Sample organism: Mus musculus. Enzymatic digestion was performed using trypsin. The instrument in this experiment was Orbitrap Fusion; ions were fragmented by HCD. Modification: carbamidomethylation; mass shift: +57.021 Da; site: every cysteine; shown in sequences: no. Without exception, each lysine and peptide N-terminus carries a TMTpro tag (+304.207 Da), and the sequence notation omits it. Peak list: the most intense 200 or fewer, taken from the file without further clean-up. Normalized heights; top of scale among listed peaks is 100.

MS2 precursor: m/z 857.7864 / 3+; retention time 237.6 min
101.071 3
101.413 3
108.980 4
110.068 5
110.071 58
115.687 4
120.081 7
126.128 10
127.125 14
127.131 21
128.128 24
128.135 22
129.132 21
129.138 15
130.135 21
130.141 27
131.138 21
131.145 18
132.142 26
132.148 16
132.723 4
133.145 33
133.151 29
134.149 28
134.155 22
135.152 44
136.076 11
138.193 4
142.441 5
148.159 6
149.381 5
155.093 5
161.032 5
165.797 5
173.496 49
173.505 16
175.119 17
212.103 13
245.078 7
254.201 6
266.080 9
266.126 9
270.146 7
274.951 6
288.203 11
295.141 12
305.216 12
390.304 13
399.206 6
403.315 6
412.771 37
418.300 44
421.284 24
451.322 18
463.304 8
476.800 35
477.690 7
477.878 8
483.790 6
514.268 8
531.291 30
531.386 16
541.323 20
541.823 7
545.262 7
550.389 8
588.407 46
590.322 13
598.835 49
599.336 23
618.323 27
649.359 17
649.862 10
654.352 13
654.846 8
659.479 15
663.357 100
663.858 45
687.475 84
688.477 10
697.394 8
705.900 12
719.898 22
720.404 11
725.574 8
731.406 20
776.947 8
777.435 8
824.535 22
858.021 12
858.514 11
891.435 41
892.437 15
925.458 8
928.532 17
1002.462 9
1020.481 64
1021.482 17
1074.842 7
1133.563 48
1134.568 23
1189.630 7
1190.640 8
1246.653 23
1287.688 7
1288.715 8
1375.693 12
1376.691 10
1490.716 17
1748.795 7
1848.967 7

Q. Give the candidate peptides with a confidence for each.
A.
- IIGVHQEDELLECLSPATSR | 0.99

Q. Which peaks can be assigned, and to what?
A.
mz,ion
101.07,immonium Q
110.07,immonium H
126.13,reporter
127.13,reporter
127.13,reporter
128.13,reporter
128.14,reporter
129.13,reporter
129.14,reporter
130.14,reporter
130.14,reporter
131.14,reporter
131.15,reporter
132.14,reporter
132.15,reporter
133.15,reporter
133.15,reporter
134.15,reporter
134.16,reporter
135.15,reporter
175.12,y1
245.08,ED internal
266.13,HQ internal
270.15,PAT internal
305.22,intact tag
390.30,a1
412.77,b5++
418.30,b1
476.80,b6++
514.27,y5-NH3
531.29,y5
531.39,b2
541.32,b7++
541.82,b7++ M+1
588.41,b3
590.32,b8-NH3++
598.84,b8++
599.34,b8++ M+1
618.32,y6
654.35,b9-H2O++
659.48,a4
663.36,b9++
663.86,b9++ M+1
687.48,b4
688.48,b4 M+1
719.90,b10++
720.40,b10++ M+1
731.41,y7
824.54,b5
891.44,y8
892.44,y8 M+1
1002.46,y9-H2O
1020.48,y9
1021.48,y9 M+1
1133.56,y10
1134.57,y10 M+1
1246.65,y11
1375.69,y12
1376.69,y12 M+1
1490.72,y13

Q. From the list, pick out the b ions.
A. b1, b2, b3, b4, b5, b6, b7, b8, b9 and b10.

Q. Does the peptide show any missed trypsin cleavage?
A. It has none.

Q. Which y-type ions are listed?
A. y1, y5, y6, y7, y8, y9, y10, y11, y12 and y13.